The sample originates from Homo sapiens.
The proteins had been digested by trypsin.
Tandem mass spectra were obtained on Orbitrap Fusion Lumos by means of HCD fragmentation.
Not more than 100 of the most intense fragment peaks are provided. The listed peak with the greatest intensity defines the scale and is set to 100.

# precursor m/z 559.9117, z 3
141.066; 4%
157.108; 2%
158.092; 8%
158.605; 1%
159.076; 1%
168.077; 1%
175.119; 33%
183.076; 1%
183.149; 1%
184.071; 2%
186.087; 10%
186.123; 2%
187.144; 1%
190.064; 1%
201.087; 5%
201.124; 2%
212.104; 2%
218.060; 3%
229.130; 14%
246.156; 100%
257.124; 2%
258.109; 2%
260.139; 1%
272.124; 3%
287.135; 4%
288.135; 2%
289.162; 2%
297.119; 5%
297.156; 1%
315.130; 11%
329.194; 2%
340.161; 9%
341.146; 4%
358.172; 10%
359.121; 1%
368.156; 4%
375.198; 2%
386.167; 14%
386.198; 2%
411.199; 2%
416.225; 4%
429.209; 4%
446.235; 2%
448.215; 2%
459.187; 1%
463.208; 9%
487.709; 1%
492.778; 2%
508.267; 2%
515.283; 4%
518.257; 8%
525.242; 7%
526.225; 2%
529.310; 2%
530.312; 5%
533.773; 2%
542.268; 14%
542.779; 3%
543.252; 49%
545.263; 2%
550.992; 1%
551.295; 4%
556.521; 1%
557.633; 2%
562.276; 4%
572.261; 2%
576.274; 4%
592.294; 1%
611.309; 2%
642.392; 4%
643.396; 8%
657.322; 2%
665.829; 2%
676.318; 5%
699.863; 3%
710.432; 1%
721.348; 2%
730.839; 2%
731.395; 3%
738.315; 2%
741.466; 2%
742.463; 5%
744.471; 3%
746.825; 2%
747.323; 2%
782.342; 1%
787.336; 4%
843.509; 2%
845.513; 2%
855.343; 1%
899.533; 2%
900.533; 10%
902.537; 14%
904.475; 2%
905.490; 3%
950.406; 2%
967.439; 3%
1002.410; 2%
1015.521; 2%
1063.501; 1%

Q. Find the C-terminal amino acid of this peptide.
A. Arginine, written R.

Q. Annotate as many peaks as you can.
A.
- y1 +R, 175.119
- y2 +N, 289.162
- y3 +C[Propionamide], 463.208
- y4 +V, 562.276
- y5 +N, 676.318
- y8 +SGF, 967.439
- y12++, 746.825
- y13++ +A, 782.342
- b2 +NA, 186.087
- b8, 855.343
- b9 +F, 1002.410
- y1-H2O, 157.108
- y8-NH3, 950.406
- y9-NH3, 1063.501
- y12-NH3++, 738.315
- b2-H2O, 168.077
- a2, 158.092
- y12++ M+1, 747.323

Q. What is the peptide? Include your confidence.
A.
1. NAC[Carbamidomethyl]DHLSGFNVC[Propionamide]NR (90%)

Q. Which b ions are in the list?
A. b2, b8 and b9.

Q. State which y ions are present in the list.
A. y1, y2, y3, y4, y5, y8, y12 and y13.